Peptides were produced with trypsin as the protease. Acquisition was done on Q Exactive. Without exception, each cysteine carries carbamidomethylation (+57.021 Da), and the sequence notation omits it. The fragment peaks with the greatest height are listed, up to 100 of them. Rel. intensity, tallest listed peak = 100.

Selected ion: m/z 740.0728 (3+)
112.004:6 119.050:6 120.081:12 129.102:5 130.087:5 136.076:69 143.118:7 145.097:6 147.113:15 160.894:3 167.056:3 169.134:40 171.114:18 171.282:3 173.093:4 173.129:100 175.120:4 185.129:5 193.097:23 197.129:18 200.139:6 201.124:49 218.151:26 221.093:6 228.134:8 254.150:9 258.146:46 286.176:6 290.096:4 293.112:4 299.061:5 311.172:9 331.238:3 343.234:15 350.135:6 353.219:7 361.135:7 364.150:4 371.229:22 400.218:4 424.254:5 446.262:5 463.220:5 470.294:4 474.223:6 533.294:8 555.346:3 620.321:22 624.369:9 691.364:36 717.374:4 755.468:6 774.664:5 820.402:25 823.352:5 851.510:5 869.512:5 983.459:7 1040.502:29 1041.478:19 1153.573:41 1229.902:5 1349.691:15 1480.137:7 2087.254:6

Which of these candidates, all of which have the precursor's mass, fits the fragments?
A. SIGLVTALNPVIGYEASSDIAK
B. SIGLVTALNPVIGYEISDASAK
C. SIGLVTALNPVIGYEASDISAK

The answer is SIGLVTALNPVIGYEASSDIAK, option A. b and y ions that find a matching peak: 18 for A, 14 for B and 16 for C.

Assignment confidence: firm, 99%
Annotation: y1-H2O at 129.102; y1-NH3 at 130.087; immonium Y at 136.076; internal-IG-CO at 143.118; internal-TA-CO at 145.097; y1 at 147.113; internal-PV-CO at 169.134; internal-IG at 171.114; internal-TA at 173.093; a2 at 173.129; internal-AL at 185.129; internal-GY-CO at 193.097; internal-PV at 197.129; y2-H2O at 200.139; b2 at 201.124; y2 at 218.151; internal-GY at 221.093; internal-LN at 228.134; b3 at 258.146; internal-TAL at 286.176; internal-YE at 293.112; internal-NPV at 311.172; y3 at 331.238; a4 at 343.234; internal-GYE at 350.135; b4-H2O at 353.219; internal-ASSD at 361.135; internal-YEA at 364.150; b4 at 371.229; internal-TALN at 400.218; internal-LNPV at 424.254; y4 at 446.262; internal-IGYE at 463.220; b5 at 470.294; y5 at 533.294; y6 at 620.321; b7-H2O at 624.369; y7 at 691.364; b8 at 755.468; y8 at 820.402; b9 at 869.512; y9 at 983.459; y10 at 1040.502; y11 at 1153.573; y13 at 1349.691